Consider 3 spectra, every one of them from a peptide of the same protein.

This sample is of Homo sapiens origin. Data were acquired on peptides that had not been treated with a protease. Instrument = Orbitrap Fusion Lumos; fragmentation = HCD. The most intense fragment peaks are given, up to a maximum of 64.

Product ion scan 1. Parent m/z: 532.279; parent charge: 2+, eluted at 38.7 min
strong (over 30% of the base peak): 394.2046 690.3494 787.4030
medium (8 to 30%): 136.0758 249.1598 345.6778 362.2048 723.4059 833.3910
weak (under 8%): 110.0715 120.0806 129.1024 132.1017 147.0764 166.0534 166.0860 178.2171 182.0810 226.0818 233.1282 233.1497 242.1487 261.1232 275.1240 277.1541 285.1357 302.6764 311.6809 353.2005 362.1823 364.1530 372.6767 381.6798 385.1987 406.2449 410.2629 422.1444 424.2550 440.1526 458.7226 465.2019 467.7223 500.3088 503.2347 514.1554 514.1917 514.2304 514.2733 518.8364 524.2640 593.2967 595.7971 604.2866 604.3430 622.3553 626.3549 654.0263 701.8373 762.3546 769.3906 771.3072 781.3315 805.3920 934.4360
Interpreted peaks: 136.08 imm(Y); 166.05 y1; 233.13 int. YP-28; 249.16 a2; 261.12 int. YP; 277.15 b2; 345.68 y6^2; 362.20 y7-64^2; 364.15 y3; 385.20 y7-18^2; 394.20 y7^2; 424.26 int. PPKT; 465.20 y4; 593.30 y5; 622.36 int. PPKTPT; 626.35 y6-64; 690.35 y6; 723.41 y7-64; 769.39 y7-18; 787.40 y7
Best hit: LYPPKTPTM[+15.9949]
P(correct): 0.99

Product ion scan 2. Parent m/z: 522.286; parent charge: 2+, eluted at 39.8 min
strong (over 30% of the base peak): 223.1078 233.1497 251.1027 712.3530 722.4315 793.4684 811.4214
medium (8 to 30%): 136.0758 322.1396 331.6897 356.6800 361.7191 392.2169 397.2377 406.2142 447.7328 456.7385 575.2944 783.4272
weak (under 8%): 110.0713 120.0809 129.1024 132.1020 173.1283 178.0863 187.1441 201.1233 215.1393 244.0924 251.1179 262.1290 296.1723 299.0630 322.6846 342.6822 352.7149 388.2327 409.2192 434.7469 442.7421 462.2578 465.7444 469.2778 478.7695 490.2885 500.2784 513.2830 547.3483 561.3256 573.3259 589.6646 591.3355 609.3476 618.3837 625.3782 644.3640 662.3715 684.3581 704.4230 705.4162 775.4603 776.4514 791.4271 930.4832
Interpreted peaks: 110.07 imm(H); 132.10 y1; 136.08 imm(Y); 173.13 int. VT-28; 201.12 int. VT; 215.14 y2-18; 223.11 a2; 233.15 y2; 251.10 b2; 322.14 b3; 352.71 y6-18^2; 356.68 b6^2; 361.72 y6^2; 388.23 y7-18^2; 397.24 y7^2; 406.21 b7^2; 447.73 b8-18^2; 456.74 b8^2; 462.26 int. APRH; 469.28 y4; 478.77 y8^2; 490.29 int. PRHV; 513.28 p-18^2; 575.29 b5; 591.34 int. PRHVT; 625.38 y5; 684.36 a6; 704.42 y6-18; 712.35 b6; 722.43 y6; 775.46 y7-18; 783.43 a7; 793.47 y7; 811.42 b7
Best hit: SYAPRHVTL
P(correct): 0.99

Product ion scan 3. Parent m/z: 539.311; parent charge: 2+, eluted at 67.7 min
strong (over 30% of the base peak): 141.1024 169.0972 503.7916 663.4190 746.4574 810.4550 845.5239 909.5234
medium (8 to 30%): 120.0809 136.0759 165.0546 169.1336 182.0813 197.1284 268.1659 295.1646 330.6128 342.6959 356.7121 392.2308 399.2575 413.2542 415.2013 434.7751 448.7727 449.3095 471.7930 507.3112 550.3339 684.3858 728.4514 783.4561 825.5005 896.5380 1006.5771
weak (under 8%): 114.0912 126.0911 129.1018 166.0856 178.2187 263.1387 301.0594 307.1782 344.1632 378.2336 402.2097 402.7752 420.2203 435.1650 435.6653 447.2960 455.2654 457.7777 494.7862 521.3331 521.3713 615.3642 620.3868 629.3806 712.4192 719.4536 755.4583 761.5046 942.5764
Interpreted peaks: 136.08 imm(Y); 141.10 a2; 169.10 b2; 169.13 int. PV-28; 182.08 y1; 197.13 int. PV; 268.17 b3; 295.16 y2; 342.70 b6^2; 344.16 int. PVM[+15.9949]; 392.23 b7^2; 415.20 b4; 448.77 b8^2; 455.27 y7^2; 471.79 y8-64^2; 503.79 y8^2; 507.31 p-64^2; 550.33 y4; 620.39 b6-64; 663.42 y5; 684.39 b6; 712.42 int. PVM[+15.9949]LRV; 719.45 b7-64; 746.46 y6-64; 755.46 a7; 783.46 b7; 810.46 y6; 845.52 y7-64; 896.54 b8; 909.52 y7; 942.58 y8-64; 1006.58 y8
Best hit: APVM[+15.9949]LRVLY
P(correct): 0.99

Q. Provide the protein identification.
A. Sialoadhesin (SIGLEC1, Q9BZZ2).